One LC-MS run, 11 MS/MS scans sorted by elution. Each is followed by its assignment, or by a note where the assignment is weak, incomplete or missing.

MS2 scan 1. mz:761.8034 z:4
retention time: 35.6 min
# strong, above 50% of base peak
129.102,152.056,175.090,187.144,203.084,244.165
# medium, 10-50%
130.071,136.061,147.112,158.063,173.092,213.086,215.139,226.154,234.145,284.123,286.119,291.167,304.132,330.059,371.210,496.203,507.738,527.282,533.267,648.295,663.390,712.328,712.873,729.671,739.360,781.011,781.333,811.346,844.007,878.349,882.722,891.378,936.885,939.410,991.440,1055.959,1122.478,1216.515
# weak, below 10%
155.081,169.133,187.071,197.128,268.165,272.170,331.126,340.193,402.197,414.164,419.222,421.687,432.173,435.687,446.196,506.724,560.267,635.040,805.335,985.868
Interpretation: MATLTSGGEKPNKDLES[+79.9663]C[+57.0215]S[+79.9663]DDDNQGSK
Probability: 0.40
Close rivals: MATLTS[+79.9663]GGEKPNKDLES[+79.9663]C[+57.0215]SDDDNQGSK 0.20; MATLT[+79.9663]SGGEKPNKDLES[+79.9663]C[+57.0215]SDDDNQGSK 0.10; MATLTS[+79.9663]GGEKPNKDLESC[+57.0215]S[+79.9663]DDDNQGSK 0.05
Marked peaks under the best match: 129.102 [y1-H2O], 147.112 [y1], 175.090 [a2], 203.084 [b2], 234.145 [y2], 286.119 [b3-H2O], 291.167 [y3], 304.132 [b3], 331.126 [internal SGGE], 402.197 [y4-NH3], 419.222 [y4], 533.267 [y5], 648.295 [y6], 878.349 [y8], 985.868 [y17-H3PO4++]

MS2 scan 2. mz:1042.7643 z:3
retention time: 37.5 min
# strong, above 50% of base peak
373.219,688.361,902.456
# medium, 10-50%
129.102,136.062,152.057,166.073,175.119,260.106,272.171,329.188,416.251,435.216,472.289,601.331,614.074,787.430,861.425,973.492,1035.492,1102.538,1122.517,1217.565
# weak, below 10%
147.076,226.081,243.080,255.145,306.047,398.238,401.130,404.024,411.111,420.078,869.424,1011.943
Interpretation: KVTSPSSSSSSSSSDSES[+79.9663]DDEADVSEVTPR
Probability: 0.30
Close rivals: KVTSPSSSSSSSSSDS[+79.9663]ESDDEADVSEVTPR 0.25; KVTSPSSSSSSSSS[+79.9663]DSESDDEADVSEVTPR 0.15; KVTSPSSSSSSSS[+79.9663]SDSESDDEADVSEVTPR 0.15
Marked peaks under the best match: 175.119 [y1], 255.145 [y2-NH3], 272.171 [y2], 373.219 [y3], 398.238 [b4-H2O], 416.251 [b4], 472.289 [y4], 601.331 [y5], 688.361 [y6], 787.430 [y7], 861.425 [b9], 902.456 [y8], 973.492 [y9], 1035.492 [b11], 1102.538 [y10], 1122.517 [b12], 1217.565 [y11]

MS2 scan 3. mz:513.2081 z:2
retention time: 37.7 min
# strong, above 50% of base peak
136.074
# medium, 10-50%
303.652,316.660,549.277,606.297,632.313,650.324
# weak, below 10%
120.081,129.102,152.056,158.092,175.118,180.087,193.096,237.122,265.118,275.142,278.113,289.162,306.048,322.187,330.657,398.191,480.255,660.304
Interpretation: GGYTS[+79.9663]GTFR
Probability: 0.98
Marked peaks: 120.081 [F immonium], 136.074 [Y immonium], 158.092 [y1-NH3], 175.118 [y1], 237.122 [internal YT-CO], 265.118 [internal YT], 275.142 [y5-H3PO4++], 278.113 [b3], 322.187 [y2], 480.255 [y4], 549.277 [y5-H3PO4], 650.324 [y6-H3PO4]

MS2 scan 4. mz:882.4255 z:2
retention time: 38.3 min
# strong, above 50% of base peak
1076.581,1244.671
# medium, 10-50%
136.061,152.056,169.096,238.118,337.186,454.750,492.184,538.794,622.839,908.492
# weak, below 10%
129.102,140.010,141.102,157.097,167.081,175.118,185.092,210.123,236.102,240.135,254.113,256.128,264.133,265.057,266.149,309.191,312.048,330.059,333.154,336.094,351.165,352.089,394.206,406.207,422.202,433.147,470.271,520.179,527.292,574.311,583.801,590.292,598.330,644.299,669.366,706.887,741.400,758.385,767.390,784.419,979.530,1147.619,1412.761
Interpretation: SPS[+79.9663]PAPAPAPAAAAGPPTR
Probability: 0.90
Close rivals: S[+79.9663]PSPAPAPAPAAAAGPPTR 0.05
Marked peaks under the best match: 141.102 [internal PA-CO], 157.097 [a2], 167.081 [b2-H2O], 169.096 [internal PA], 175.118 [y1], 185.092 [b2], 240.135 [internal APA], 254.113 [b3-H3PO4], 265.057 [internal PS[+79.9663]], 266.149 [internal PAP], 336.094 [internal S[+79.9663]PA], 337.186 [internal PAPA], 351.165 [b4-H3PO4], 352.089 [b3], 422.202 [b5-H3PO4], 433.147 [internal PS[+79.9663]PA], 454.750 [y10++], 470.271 [y4], 492.184 [a5], 520.179 [b5], 527.292 [y5], 538.794 [y12++], 574.311 [y13++], 590.292 [b7-H3PO4], 598.330 [y6], 622.839 [y14++], 669.366 [y7], 706.887 [y16++], 741.400 [y17-H3PO4++], 758.385 [b9-H3PO4], 908.492 [y10], 979.530 [y11], 1076.581 [y12], 1147.619 [y13], 1244.671 [y14], 1412.761 [y16]

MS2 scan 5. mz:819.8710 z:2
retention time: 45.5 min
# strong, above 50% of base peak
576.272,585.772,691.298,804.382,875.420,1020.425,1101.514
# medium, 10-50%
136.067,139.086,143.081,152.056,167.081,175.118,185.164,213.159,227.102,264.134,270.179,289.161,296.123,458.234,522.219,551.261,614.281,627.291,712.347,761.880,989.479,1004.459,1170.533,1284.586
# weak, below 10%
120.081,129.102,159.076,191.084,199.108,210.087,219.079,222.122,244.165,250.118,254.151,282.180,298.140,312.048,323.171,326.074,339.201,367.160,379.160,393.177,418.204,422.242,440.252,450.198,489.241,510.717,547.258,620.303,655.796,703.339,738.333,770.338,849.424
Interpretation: VLGTS[+79.9663]PEAIDSAENR
Probability: 0.99
Marked peaks: 159.076 [internal GT], 175.118 [y1], 185.164 [a2], 199.108 [internal PE-CO], 213.159 [b2], 227.102 [internal PE], 270.179 [b3], 289.161 [y2], 298.140 [internal PEA], 326.074 [internal GTS[+79.9663]], 418.204 [y3], 440.252 [b5-H3PO4], 489.241 [y4], 551.261 [y10++], 576.272 [y5], 585.772 [y11-H3PO4++], 691.298 [y6], 770.338 [y14++], 804.382 [y7], 875.420 [y8], 1004.459 [y9], 1101.514 [y10], 1170.533 [y11-H3PO4]

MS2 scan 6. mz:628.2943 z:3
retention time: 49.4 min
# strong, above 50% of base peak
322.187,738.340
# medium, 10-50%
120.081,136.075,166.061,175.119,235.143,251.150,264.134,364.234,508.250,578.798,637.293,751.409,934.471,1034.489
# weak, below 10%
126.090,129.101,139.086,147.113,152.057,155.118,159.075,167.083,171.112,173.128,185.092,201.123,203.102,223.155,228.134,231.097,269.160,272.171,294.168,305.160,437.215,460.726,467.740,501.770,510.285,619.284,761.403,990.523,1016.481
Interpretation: LHLGTTQNS[+79.9663]LTEADFR
Probability: 0.99
Marked peaks: 120.081 [F immonium], 159.075 [internal GT], 171.112 [internal LG], 175.119 [y1], 185.092 [internal TT-H2O], 203.102 [internal TT], 223.155 [a2], 231.097 [internal TE], 251.150 [b2], 305.160 [y2-NH3], 322.187 [y2], 364.234 [b3], 437.215 [y3], 460.726 [y8-H3PO4++], 467.740 [b9-H3PO4++], 508.250 [y4], 619.284 [y5-H2O], 637.293 [y5], 738.340 [y6], 751.409 [b7], 934.471 [b9-H3PO4], 1034.489 [y9-H3PO4]

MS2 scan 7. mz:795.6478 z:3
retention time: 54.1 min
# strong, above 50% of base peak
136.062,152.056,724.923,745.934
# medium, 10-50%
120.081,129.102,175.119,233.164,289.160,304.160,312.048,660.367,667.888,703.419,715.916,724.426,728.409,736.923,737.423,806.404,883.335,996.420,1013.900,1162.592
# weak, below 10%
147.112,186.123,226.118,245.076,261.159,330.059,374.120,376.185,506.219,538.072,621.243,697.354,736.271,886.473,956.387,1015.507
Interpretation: LFDEEEDSS[+79.9663]EKLFDDSDER
Probability: 0.55
Close rivals: LFDEEEDS[+79.9663]SEKLFDDSDER 0.45
Marked peaks under the best match: 120.081 [F immonium], 175.119 [y1], 233.164 [a2], 261.159 [b2], 304.160 [y2], 374.120 [internal DEE], 376.185 [b3], 506.219 [y4], 621.243 [y5], 736.271 [y6], 883.335 [y7], 956.387 [y16-H3PO4++], 996.420 [y8], 1013.900 [y17-H3PO4++]

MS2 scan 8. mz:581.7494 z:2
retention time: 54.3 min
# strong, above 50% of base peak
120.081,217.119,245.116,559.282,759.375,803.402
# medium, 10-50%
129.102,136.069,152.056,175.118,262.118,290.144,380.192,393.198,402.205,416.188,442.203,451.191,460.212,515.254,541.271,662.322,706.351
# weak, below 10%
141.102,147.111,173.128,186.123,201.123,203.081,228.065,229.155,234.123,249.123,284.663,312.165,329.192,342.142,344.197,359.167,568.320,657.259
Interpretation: FNPFVT[+79.9663]SDR
Probability: 0.80
Close rivals: FNPFVTS[+79.9663]DR 0.15
Marked peaks under the best match: 120.081 [F immonium], 175.118 [y1], 234.123 [a2], 262.118 [b2], 290.144 [y2], 342.142 [b3-NH3], 344.197 [internal PFV], 359.167 [b3], 402.205 [y7-H3PO4++], 451.191 [y7++], 460.212 [y4-H3PO4], 559.282 [y5-H3PO4], 657.259 [y5], 706.351 [y6-H3PO4], 803.402 [y7-H3PO4]

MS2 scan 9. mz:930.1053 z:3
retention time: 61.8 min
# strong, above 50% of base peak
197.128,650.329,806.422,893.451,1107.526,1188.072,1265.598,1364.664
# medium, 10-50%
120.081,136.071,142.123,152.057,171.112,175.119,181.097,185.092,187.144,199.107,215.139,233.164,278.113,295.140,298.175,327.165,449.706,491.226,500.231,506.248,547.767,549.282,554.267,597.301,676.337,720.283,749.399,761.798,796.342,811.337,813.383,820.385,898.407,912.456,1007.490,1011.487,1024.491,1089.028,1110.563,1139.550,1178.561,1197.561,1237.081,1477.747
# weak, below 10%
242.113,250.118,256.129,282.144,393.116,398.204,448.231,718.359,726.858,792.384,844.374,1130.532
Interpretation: LTTPTYGDLNHLVSAT[+79.9663]MSGVTTC[+57.0215]LR
Probability: 0.98
Marked peaks: 171.112 [internal TP-CO], 175.119 [y1], 181.097 [internal TP-H2O], 187.144 [a2], 197.128 [b2-H2O], 199.107 [internal TP], 215.139 [b2], 298.175 [b3-H2O], 448.231 [y3], 549.282 [y4], 554.267 [y10-H3PO4++], 650.329 [y5], 749.399 [y6], 806.422 [y7], 893.451 [y8], 1007.490 [y19-H3PO4++], 1024.491 [y9], 1089.028 [y20-H3PO4++], 1107.526 [y10-H3PO4], 1139.550 [y21-H3PO4++], 1178.561 [y11-H3PO4], 1188.072 [y22-H3PO4++], 1265.598 [y12-H3PO4], 1364.664 [y13-H3PO4], 1477.747 [y14-H3PO4]

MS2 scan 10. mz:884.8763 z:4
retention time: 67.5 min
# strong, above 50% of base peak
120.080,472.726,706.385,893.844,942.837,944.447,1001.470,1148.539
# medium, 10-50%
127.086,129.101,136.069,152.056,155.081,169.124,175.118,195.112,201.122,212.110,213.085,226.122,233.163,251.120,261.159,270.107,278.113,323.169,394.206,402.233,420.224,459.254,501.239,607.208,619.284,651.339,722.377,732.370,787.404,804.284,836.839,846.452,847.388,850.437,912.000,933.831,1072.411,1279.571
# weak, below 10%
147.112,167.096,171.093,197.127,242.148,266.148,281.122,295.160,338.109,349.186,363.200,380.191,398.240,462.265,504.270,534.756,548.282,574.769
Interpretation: LFPNSLDQTDMHGDS[+79.9663]EYNIMFGPDIC[+57.0215]GPGTK
Probability: 0.30
Close rivals: LFPNSLDQTDMHGDSEY[+79.9663]NIMFGPDIC[+57.0215]GPGTK 0.20; LFPNSLDQT[+79.9663]DMHGDSEYNIMFGPDIC[+57.0215]GPGTK 0.20; LFPNS[+79.9663]LDQTDMHGDSEYNIMFGPDIC[+57.0215]GPGTK 0.15
Marked peaks under the best match: 120.080 [F immonium], 127.086 [internal GP-CO], 129.101 [y1-H2O], 147.112 [y1], 155.081 [internal GP], 201.122 [internal SL], 213.085 [internal PD], 233.163 [a2], 261.159 [b2], 270.107 [internal GPD], 278.113 [internal YN], 402.233 [y4], 459.254 [y5], 472.726 [y9++], 501.239 [y10++], 574.769 [y11++], 619.284 [y6], 732.370 [y7], 787.404 [b7], 847.388 [y8], 944.447 [y9], 1001.470 [y10], 1148.539 [y11], 1279.571 [y12]

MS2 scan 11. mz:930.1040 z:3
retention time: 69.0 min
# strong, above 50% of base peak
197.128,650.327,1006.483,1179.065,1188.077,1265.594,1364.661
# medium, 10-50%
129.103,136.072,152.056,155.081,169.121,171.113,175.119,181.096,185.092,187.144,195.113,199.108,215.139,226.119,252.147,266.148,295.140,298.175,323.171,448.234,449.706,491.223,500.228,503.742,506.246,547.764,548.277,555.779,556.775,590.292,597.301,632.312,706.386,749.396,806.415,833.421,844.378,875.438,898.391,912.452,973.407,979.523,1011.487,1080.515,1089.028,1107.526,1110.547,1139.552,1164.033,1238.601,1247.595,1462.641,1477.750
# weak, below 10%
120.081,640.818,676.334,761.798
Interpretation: LTTPTYGDLNHLVSATMS[+79.9663]GVTTC[+57.0215]LR
Probability: 0.99
Marked peaks: 171.113 [internal TP-CO], 175.119 [y1], 181.096 [internal TP-H2O], 187.144 [a2], 197.128 [b2-H2O], 199.108 [internal TP], 215.139 [b2], 298.175 [b3-H2O], 448.234 [y3], 503.742 [y9-H3PO4++], 632.312 [y5-H2O], 650.327 [y5], 749.396 [y6], 806.415 [y7], 875.438 [y8-H3PO4], 973.407 [y8], 1006.483 [y9-H3PO4], 1089.028 [y20-H3PO4++], 1107.526 [y10-H3PO4], 1139.552 [y21-H3PO4++], 1188.077 [y22-H3PO4++], 1238.601 [y23-H3PO4++], 1265.594 [y12-H3PO4], 1364.661 [y13-H3PO4], 1462.641 [y13], 1477.750 [y14-H3PO4]

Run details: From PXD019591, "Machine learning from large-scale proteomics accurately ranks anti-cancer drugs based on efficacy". The biological source of the sample is Homo sapiens. Sample conditions: material: cancer cell line. Enzyme: trypsin. The instrument used was Q Exactive Plus.